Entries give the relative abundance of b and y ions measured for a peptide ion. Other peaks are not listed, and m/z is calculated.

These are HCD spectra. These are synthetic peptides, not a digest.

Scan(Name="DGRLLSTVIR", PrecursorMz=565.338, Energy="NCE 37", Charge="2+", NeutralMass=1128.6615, data=[(507.825, 100, "y9++"), (175.119, 54, "y1"), (575.351, 25, "y5"), (688.435, 24, "y6"), (801.519, 22, "y7"), (842.473, 19, "b8"), (743.405, 14, "b7"), (329.157, 8, "b3"), (955.557, 7, "b9"), (488.319, 5, "y4"), (173.056, 4, "b2"), (288.203, 4, "y2"), (642.357, 3, "b6"), (555.325, 3, "b5"), (479.314, 2, "y8++"), (387.271, 2, "y3")])

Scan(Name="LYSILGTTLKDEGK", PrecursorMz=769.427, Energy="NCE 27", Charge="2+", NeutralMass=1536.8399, data=[(948.500, 100, "y9"), (1061.584, 59, "y10"), (631.354, 56, "y12++"), (364.187, 37, "b3"), (1261.700, 31, "y12"), (277.155, 25, "b2"), (712.885, 18, "y13++"), (477.271, 18, "b4"), (204.134, 17, "y2"), (891.478, 16, "y8"), (333.177, 14, "y3"), (790.430, 12, "y7"), (531.295, 11, "y10++"), (587.838, 11, "y11++"), (576.299, 11, "y5"), (448.204, 10, "y4"), (1174.668, 10, "y11"), (1205.678, 10, "b11"), (1334.720, 9, "b12"), (689.383, 7, "y6"), (590.355, 6, "b5"), (147.113, 5, "y1"), (1391.742, 3, "b13"), (474.753, 2, "y9++"), (647.376, 2, "b6"), (1424.763, 1, "y13")])

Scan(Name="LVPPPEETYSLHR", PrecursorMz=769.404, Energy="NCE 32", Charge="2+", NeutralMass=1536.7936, data=[(614.801, 100, "y10++"), (663.328, 77, "y11++"), (1131.543, 29, "y9"), (566.275, 25, "y9++"), (1228.596, 10, "y10"), (905.448, 6, "y7"), (1325.648, 6, "y11"), (175.119, 6, "y1"), (1034.490, 5, "y8"), (776.405, 4, "y6"), (213.160, 3, "b2"), (675.357, 2, "y5"), (512.294, 2, "y4"), (312.178, 1, "y2"), (517.749, 1, "y8++"), (1113.546, 1, "b10"), (425.262, 1, "y3"), (310.213, 1, "b3"), (388.706, 1, "y6++")])

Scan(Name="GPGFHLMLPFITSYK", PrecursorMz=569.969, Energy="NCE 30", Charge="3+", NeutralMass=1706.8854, data=[(428.234, 100, "y7++"), (855.461, 90, "y7"), (853.439, 64, "b8"), (611.340, 53, "y5"), (740.355, 42, "b7"), (758.408, 42, "y6"), (498.256, 34, "y4"), (475.749, 14, "b9++"), (427.223, 11, "b8++"), (397.208, 11, "y3"), (609.314, 10, "b6"), (310.176, 9, "y2"), (370.681, 9, "b7++"), (777.413, 9, "y13++"), (1097.560, 8, "b10"), (496.230, 7, "b5"), (147.113, 6, "y1"), (968.545, 5, "y8"), (484.776, 4, "y8++"), (1099.586, 4, "y9"), (675.368, 4, "y11++"), (155.081, 3, "b2")])

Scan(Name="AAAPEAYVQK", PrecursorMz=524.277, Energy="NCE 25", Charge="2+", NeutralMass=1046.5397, data=[(417.721, 100, "y7++"), (834.436, 39, "y7"), (453.240, 32, "y8++"), (143.081, 16, "b2"), (214.119, 13, "b3"), (905.473, 7, "y8"), (737.383, 5, "y6"), (608.340, 5, "y5"), (537.303, 2, "y4"), (147.113, 2, "y1"), (374.240, 1, "y3"), (275.171, 1, "y2"), (976.510, 1, "y9"), (511.251, 1, "b6"), (311.171, 1, "b4"), (440.214, 1, "b5"), (674.314, 1, "b7"), (488.759, 1, "y9++"), (773.383, 1, "b8"), (901.441, 1, "b9")])